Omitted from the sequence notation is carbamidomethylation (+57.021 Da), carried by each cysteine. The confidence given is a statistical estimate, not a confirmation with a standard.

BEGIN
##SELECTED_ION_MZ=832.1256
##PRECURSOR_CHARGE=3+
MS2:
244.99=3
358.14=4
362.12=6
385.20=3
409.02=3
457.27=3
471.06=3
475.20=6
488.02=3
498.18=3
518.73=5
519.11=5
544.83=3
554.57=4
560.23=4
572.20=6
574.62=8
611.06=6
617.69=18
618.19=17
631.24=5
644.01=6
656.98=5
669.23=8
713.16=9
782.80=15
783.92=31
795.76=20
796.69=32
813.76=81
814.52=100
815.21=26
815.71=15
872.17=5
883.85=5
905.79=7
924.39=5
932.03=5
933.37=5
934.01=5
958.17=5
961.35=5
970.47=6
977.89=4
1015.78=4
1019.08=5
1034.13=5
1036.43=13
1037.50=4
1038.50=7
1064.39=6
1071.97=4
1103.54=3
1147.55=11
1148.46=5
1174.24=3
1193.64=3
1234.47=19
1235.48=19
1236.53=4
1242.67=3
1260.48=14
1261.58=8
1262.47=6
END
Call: GLILTMGSFGGLIPTPLLATYSGSK (90%)
Modified residues: none
Error: -0.1 ppm
Bond coverage: 6 of 24
Taxon: Saccharomyces cerevisiae
Residues the ladder does not order: G1-T5, G7-L12, P14-T15, P16-L18, A19-K25
Peak assignments: y12 (1234.47), y12^2 (617.69), b13 (1260.48), y10 (1036.43), b12 (1147.55), y7 (713.16), b13 iso1 (1261.58), b7-NH3 (669.23), y19^2 (933.37), y10^2 (518.73), b12 iso1 (1148.46), y10 iso1 (1037.50), b5 (498.18)

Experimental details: Sample origin: Saccharomyces cerevisiae. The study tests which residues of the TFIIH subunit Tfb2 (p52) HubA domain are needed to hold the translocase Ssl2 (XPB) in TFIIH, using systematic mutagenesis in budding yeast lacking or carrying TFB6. Experimental condition: material: Rad3-protein A immunoprecipitate (TFIIH) from whole-cell extract; medium: CSM minus leucine; extract: IgG pull-down, TEV elution, trypsin digest. The peptides come from proteins digested with trypsin. Note that the instrument was Orbitrap Eclipse. Low-resolution MS/MS; allow 0.5 m/z on fragment masses.